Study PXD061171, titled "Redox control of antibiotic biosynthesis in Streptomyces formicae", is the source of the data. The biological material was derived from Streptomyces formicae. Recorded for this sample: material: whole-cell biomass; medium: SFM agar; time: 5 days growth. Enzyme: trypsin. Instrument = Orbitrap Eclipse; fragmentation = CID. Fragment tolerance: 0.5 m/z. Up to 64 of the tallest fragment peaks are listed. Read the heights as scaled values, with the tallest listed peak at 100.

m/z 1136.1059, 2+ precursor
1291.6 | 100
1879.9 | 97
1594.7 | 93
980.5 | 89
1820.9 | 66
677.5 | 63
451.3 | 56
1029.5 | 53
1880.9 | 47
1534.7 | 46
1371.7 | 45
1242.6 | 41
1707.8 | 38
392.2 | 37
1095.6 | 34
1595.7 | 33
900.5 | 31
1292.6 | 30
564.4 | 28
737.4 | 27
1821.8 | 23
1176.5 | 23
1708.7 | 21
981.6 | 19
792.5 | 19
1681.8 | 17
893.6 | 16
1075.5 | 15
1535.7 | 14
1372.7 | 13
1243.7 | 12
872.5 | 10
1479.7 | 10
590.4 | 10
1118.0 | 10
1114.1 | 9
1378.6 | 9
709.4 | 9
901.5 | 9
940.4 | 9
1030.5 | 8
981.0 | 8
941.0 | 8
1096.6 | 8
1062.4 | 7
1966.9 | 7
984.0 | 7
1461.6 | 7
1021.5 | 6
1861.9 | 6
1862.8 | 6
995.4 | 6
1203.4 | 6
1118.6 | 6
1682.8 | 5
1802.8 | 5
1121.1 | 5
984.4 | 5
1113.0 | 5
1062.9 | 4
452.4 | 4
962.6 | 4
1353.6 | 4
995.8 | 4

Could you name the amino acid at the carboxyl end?
K, that is, lysine.

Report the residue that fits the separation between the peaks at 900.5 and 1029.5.
Spacing 129.0 -> glutamate (E), residue mass 129.0.

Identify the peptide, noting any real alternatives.
1) [TMTpro]-SPTFYEFDSTDLLK[TMTpro] (99%)

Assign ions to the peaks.
- 392.2: b1
- 451.3: y1
- 452.4: y1 13C
- 564.4: y2
- 590.4: b3
- 677.5: y3
- 709.4: a4
- 737.4: b4
- 792.5: y4
- 872.5: a5
- 893.6: y5
- 900.5: b5
- 901.5: b5 13C
- 940.4: y13++
- 962.6: y6-H2O
- 980.5: y6
- 1029.5: b6
- 1030.5: b6 13C
- 1095.6: y7
- 1096.6: y7 13C
- 1176.5: b7
- 1242.6: y8
- 1243.7: y8 13C
- 1291.6: b8
- 1292.6: b8 13C
- 1353.6: y9-H2O
- 1371.7: y9
- 1372.7: y9 13C
- 1378.6: b9
- 1461.6: b10-H2O
- 1479.7: b10
- 1534.7: y10
- 1535.7: y10 13C
- 1594.7: b11
- 1595.7: b11 13C
- 1681.8: y11
- 1682.8: y11 13C
- 1707.8: b12
- 1708.7: b12 13C
- 1802.8: b13-H2O
- 1820.9: b13
- 1821.8: b13 13C
- 1861.9: y13-H2O
- 1879.9: y13
- 1880.9: y13 13C

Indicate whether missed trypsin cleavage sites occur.
Zero missed sites.

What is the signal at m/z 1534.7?
m/z 1534.7 is labelled y10, which refers to the last 10 residues (YEFDSTDLLK), charge 1+.

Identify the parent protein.
CysO-cysteine peptidase (KY5_3053c, A0A291Q8M8), residues 49 to 62.